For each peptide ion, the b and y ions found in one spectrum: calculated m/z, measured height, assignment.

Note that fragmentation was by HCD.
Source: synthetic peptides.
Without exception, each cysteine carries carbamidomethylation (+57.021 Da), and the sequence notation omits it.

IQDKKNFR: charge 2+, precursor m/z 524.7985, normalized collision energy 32
175.119:15.1 [y1] 242.150:20.2 [b2]
322.187:5.1 [y2] 346.714:8.1 [y5^2]
357.177:9.1 [b3] 404.227:11.1 [y6^2]
436.230:20.2 [y3] 468.257:33.3 [y7^2]
564.325:34.4 [y4] 692.420:38.4 [y5]
807.447:100.0 [y6] 935.506:16.2 [y7]

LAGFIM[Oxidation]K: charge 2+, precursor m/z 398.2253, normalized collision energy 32
147.113:13.0 [y1] 185.128:48.0 [b2]
242.150:10.0 [b3] 277.654:3.0 [y4^2]
294.148:100.0 [y2] 389.218:12.0 [b4]
407.232:42.0 [y3] 554.301:10.0 [y4]
611.322:46.0 [y5] 682.359:35.0 [y6]

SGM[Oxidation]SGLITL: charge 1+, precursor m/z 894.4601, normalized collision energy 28
233.150:6.0 [y2] 292.096:12.0 [b3]
346.234:2.0 [y3] 379.128:7.0 [b4]
436.150:23.0 [b5] 459.318:1.0 [y4]
549.234:100.0 [b6] 603.371:2.0 [y6]
662.318:55.0 [b7] 750.407:1.0 [y7]
763.365:20.0 [b8]

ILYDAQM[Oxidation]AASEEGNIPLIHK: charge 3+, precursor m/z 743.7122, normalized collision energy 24
147.113:6.6 [y1] 227.175:47.5 [b2]
284.172:13.1 [y2] 304.200:1.6 [y5^2]
390.239:1.6 [b3] 397.256:3.3 [y3]
505.266:3.3 [b4] 510.795:3.3 [y9^2]
576.303:1.6 [b5] 607.393:37.7 [y5]
618.833:3.3 [y11^2] 654.351:3.3 [y12^2]
689.870:3.3 [y13^2] 704.361:1.6 [b6]
763.388:6.6 [y14^2] 827.417:8.2 [y15^2]
834.520:3.3 [y7] 851.397:3.3 [b7]
862.935:18.0 [y16^2] 891.541:11.5 [y8]
920.449:27.9 [y17^2] 993.471:11.5 [b9]
1001.981:100.0 [y18^2] 1020.584:4.9 [y9]
1058.523:11.5 [y19^2] 1149.626:3.3 [y10]
1236.658:9.8 [y11] 1307.695:3.3 [y12]
1378.733:1.6 [y13]

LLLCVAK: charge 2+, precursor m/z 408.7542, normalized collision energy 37
147.113:69.0 [y1] 218.150:100.0 [y2]
227.175:52.0 [b2] 317.218:69.0 [y3]
477.249:77.0 [y4] 590.333:85.0 [y5]
703.417:27.0 [y6]

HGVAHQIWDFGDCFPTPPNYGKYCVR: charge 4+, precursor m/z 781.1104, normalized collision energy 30
175.119:4.0 [y1] 195.088:3.0 [b2]
294.156:2.0 [b3] 315.659:33.0 [b6^2]
365.193:5.0 [b4] 372.201:15.0 [b7^2]
434.218:2.0 [y3] 465.241:5.0 [b8^2]
502.252:12.0 [b5] 522.754:23.0 [b9^2]
530.256:2.0 [y8^2] 578.782:12.0 [y9^2]
596.288:8.0 [b10^2] 597.281:6.0 [y4]
624.799:4.0 [b11^2] 627.308:100.0 [y10^2]
630.311:10.0 [b6] 677.832:4.0 [y11^2]
682.313:13.0 [b12^2] 725.376:3.0 [y5]
726.359:17.0 [y12^2] 743.395:15.0 [b7]
762.328:12.0 [b13^2] 782.398:9.0 [y6]
799.893:6.0 [y13^2] 835.862:5.0 [b14^2]
879.908:3.0 [y14^2] 929.474:4.0 [b8]
934.912:1.0 [b16^2] 937.422:2.0 [y15^2]
945.461:4.0 [y7] 965.932:6.0 [y16^2]
1039.467:4.0 [y17^2] 1044.501:6.0 [b9]
1059.504:4.0 [y8] 1096.980:3.0 [y18^2]
1156.557:13.0 [y9] 1190.020:4.0 [y19^2]
1253.609:20.0 [y10] 1354.657:3.0 [y11]
1363.618:2.0 [b12] 1451.710:7.0 [y12]